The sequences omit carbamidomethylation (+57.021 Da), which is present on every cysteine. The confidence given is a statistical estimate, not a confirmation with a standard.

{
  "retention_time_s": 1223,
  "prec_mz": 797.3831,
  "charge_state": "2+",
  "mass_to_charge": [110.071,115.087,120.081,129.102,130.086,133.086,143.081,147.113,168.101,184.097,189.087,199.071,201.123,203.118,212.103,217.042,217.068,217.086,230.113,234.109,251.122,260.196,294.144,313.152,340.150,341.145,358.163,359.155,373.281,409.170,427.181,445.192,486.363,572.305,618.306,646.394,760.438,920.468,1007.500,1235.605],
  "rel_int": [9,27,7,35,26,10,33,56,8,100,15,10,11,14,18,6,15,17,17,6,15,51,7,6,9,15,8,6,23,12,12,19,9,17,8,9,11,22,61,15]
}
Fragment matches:
147.113  y1
260.196  y2
373.281  y3
486.363  y4
646.394  y5
760.438  y6
920.468  y7
1007.500  y8
1235.605  y9
618.306  y9^2
143.081  b2
230.113  b3
359.155  b4
129.102  y1-H2O
130.086  y1-NH3
212.103  b3-H2O
341.145  b4-H2O
115.087  a2
427.181  int. SEK(+100.02)-H2O
445.192  int. SEK(+100.02)
Top hit: AASEK(+100.02)SCNCLLLK
Probability correct: 0.99
Modifications: succinylation on K5
Molecular formula: C65H112N18O24S2
Cleavages seen: 11 of 12
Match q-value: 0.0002
Protein match: Alpha-enolase (Eno1, P17182)
Taxon: Mus musculus
Neutral mass: 1592.752 Da
Residues the ladder does not order: none

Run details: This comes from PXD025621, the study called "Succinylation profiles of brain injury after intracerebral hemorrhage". The material is from Mus musculus. The study asks how lysine succinylation of brain proteins changes after intracerebral hemorrhage in mice. Hemorrhage was induced by collagenase injection into the left striatum, with saline-injected sham controls. Brain tissue was taken 3 days later for label-free quantitative succinylproteomics, with three biological replicates per group. The sample: strain: C57BL/6; material: brain tissue; treatment: sham (saline injection); time: 3 days after surgery; extract: succinyllysine-enriched peptides. Digestion: trypsin. MS2 spectra: HCD, acquired on Q Exactive HF.